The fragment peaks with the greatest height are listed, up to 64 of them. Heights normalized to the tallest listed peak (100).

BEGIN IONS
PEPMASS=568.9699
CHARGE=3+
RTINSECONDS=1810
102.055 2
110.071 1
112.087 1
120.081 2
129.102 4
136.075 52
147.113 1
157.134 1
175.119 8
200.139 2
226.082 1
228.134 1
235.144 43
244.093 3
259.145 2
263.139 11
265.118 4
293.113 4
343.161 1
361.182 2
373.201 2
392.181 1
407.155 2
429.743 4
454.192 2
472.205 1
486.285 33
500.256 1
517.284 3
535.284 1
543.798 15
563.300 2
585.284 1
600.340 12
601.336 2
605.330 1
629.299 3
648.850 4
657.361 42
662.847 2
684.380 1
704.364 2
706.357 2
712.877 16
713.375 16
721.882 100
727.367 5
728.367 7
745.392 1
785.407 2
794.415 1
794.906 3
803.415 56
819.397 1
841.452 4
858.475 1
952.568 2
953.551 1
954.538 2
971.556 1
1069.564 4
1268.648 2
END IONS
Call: VYENLDLLVERGER - confident
Modifications: none
Explained intensity: 93%
Bonds covered: 11 of 13
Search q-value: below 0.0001
Stretches of unproven order: V9-E10, G12-E13
Fragment annotation:
- imm(E), 102.055
- imm(R-NH3), 112.087
- imm(Y), 136.075
- y1, 175.119
- int. NL-CO, 200.139
- int. EN-H2O, 226.082
- int. NL, 228.134
- a2, 235.144
- int. EN, 244.093
- y4++, 259.145
- b2, 263.139
- int. YE-CO, 265.118
- int. YE, 293.113
- int. NLD, 343.161
- y3, 361.182
- y6++, 373.201
- b3, 392.181
- int. YEN, 407.155
- y7++, 429.743
- int. ENLD, 472.205
- y8++, 486.285
- y4-NH3, 500.256
- y4, 517.284
- y9-NH3++, 535.284
- y9++, 543.798
- y10++, 600.340
- y5-NH3, 629.299
- y11-NH3++, 648.850
- y11++, 657.361
- y12-H2O++, 712.877
- y12-NH3++, 713.375
- y12++, 721.882
- y6-NH3, 728.367
- y6, 745.392
- y13-H2O++, 794.415
- y13-NH3++, 794.906
- y13++, 803.415
- y7-NH3, 841.452
- y7, 858.475
- y8-H2O, 953.551
- y8-NH3, 954.538
- y8, 971.556
- y9-NH3, 1069.564

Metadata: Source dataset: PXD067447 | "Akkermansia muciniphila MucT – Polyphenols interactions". The sample analysed here came from Akkermansia muciniphila ATCC BAA-835. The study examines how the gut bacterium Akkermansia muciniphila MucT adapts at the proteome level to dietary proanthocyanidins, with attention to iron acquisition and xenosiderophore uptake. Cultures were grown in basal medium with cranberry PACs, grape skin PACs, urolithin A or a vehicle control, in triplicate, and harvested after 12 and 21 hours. Experimental condition: strain: MucT (ATCC BAA-835); material: cells; medium: basal medium; treatment: vehicle control; time: 21 h. Protease: trypsin. Spectra from Orbitrap Exploris 480, fragmentation method HCD.